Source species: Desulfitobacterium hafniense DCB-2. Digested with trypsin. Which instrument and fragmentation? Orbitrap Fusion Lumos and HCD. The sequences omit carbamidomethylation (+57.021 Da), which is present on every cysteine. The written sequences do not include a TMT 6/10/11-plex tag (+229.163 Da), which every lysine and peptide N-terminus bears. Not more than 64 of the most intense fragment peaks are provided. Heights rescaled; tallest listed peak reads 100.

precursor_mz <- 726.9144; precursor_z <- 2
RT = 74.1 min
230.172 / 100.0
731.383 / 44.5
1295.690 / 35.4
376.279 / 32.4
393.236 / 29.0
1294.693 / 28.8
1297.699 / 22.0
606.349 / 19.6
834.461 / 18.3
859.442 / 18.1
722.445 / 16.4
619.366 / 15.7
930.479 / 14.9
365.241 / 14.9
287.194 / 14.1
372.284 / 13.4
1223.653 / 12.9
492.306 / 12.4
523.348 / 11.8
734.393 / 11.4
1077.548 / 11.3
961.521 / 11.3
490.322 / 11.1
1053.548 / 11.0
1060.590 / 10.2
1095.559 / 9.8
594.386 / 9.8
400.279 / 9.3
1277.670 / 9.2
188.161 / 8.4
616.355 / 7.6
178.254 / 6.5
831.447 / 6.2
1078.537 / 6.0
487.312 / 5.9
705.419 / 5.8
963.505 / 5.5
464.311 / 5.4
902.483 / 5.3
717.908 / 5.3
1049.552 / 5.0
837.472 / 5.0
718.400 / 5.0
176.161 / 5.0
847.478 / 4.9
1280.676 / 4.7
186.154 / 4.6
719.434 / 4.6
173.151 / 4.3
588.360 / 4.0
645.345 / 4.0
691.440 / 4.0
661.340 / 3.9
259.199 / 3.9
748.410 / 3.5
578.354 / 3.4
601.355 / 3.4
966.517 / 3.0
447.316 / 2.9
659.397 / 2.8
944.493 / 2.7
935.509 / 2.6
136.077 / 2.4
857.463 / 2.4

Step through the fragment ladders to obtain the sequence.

For precursor m/z 726.9144 and charge 2+: neutral mass 1451.814 Da.

In the y series, reading runs from the C-terminus and begins at water plus a proton (19.018):
y1 376.279: +357.261 = K(+229.16)
y2 523.348: +147.069 = F
y3 594.386: +71.038 = A
y4 722.445: +128.059 = Q
y5 837.472: +115.027 = D
y6 966.517: +129.045 = E
y7 1053.548: +87.031 = S
MH+ - last y ion: 399.27 = tentatively A + V, or G + L/I, after taking off the terminal +229.16, order unknown

Start at 1.007 (a proton) and follow the b series from the N-terminus:
b1 287.194: +286.187 = G with the terminal +229.16
b2 400.279: +113.085 = L/I
b3 487.312: +87.033 = S
b4 616.355: +129.043 = E
b5 731.383: +115.028 = D
b6 859.442: +128.059 = Q
b7 930.479: +71.037 = A
b8 1077.548: +147.069 = F
Between the last b ion and the whole peptide (MH+ - H2O): 357.26 = K(+229.16)

Match: GISEDQAFK, calculated mass 1451.803 Da. The mass differences alone cannot distinguish L from I.

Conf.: 99%
What each peak is:
tag ion: 230.172
b5: 731.383
y1: 376.279
b6: 859.442
y4: 722.445
b7: 930.479
b1: 287.194
a2: 372.284
y2: 523.348
b8: 1077.548
y7: 1053.548
y3: 594.386
b2: 400.279
b4: 616.355
a6: 831.447
b3: 487.312
y4-17: 705.419
a7: 902.483
precursor-18^2: 717.908
a8: 1049.552
y5: 837.472
precursor-17^2: 718.400
a4: 588.360
a1: 259.199
y6: 966.517